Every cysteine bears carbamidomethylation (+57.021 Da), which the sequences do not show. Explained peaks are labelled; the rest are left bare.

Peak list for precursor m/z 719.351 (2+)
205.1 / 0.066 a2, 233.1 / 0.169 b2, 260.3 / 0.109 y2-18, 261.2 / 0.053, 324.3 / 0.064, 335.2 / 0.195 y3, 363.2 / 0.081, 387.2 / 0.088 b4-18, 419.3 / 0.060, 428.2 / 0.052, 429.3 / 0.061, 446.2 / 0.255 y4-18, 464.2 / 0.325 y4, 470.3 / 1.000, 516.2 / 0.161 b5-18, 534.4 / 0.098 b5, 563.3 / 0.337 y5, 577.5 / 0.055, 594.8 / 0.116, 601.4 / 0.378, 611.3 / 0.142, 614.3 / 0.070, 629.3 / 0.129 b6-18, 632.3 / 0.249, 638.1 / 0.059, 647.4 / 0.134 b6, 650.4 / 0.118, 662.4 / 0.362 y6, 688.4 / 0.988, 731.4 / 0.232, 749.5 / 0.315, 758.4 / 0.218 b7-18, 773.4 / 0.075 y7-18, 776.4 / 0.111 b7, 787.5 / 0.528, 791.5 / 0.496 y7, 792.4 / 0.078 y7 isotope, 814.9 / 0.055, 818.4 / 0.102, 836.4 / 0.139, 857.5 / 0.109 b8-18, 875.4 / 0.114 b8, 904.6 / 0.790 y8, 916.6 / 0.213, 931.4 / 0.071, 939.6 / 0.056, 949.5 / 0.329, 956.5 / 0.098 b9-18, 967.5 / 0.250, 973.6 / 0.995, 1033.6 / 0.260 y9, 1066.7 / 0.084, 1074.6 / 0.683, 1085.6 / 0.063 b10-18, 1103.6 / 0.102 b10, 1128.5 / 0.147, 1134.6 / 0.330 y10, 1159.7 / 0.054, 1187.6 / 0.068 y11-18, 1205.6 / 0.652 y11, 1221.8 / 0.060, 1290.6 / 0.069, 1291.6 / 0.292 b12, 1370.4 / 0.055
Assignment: TMATELEVVEGMK
Probability correct: 0.90
Mods: none
Cleavages seen: 10 of 12
Observed mass: 1436.687 Da
Residues the ladder does not order: T1-M2, G11-M12

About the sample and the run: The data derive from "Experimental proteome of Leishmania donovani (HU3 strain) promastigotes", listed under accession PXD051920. The material is from Leishmania donovani. Deep proteome profiling of Leishmania donovani HU3 promastigotes used for proteogenomic re-annotation of the genome, including new protein-coding genes, N-terminal extensions and post-translational modifications. A single cultured sample was digested by different procedures (S-Trap or in-gel, trypsin or chymotrypsin) and analysed by LC-MS/MS; there are no experimental groups. Digestion protease: trypsin. The measurements were made on LTQ Orbitrap Velos. Fragment m/z values are accurate only to about 0.5.